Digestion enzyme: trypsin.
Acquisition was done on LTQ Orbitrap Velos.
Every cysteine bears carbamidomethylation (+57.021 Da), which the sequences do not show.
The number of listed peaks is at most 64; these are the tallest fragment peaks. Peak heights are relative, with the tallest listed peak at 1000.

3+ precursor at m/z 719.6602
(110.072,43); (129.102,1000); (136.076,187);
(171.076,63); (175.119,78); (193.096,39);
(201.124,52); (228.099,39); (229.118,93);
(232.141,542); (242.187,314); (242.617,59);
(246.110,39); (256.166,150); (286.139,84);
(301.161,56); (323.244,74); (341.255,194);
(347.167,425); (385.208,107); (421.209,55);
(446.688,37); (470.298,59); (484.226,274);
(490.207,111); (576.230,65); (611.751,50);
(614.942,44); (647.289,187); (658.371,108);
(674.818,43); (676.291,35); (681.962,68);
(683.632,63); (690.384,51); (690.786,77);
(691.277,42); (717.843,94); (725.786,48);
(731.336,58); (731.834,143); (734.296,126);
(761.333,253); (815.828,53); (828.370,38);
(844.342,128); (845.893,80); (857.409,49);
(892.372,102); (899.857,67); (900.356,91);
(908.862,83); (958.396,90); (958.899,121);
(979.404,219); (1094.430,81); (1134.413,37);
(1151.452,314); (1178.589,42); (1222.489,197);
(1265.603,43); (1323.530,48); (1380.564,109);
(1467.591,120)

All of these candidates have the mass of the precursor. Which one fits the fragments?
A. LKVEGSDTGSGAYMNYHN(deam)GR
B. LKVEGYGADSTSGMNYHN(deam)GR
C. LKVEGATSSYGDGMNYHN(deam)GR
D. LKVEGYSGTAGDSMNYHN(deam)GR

Final answer: D, LKVEGYSGTAGDSMNYHN(deam)GR.

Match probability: 99%
Peaks accounted for: 110.072: imm. H | 136.076: imm. Y | 175.119: y1 | 201.124: internal-VE-CO | 228.099: internal-SGT-H2O | 229.118: internal-VE | 232.141: y2 | 242.187: b2 | 242.617: y4++ | 246.110: internal-SGT | 286.139: internal-VEG | 323.244: b3-H2O | 341.255: b3 | 347.167: y3 | 446.688: y7++ | 470.298: b4 | 484.226: y4 | 490.207: y8++ | 576.230: y10++ | 611.751: y11++ | 647.289: y5 | 681.962: y19+++ | 690.384: b6 | 690.786: y13++ | 725.786: y14-NH3++ | 734.296: y14++ | 761.333: y6 | 815.828: y15++ | 828.370: b16-H2O++ | 844.342: y16++ | 892.372: y7 | 899.857: y17-H2O++ | 900.356: y17-NH3++ | 908.862: y17++ | 958.396: y18++ | 958.899: y18++ M+1 | 979.404: y8 | 1094.430: y9 | 1151.452: y10 | 1222.489: y11 | 1265.603: b13 | 1323.530: y12 | 1380.564: y13 | 1467.591: y14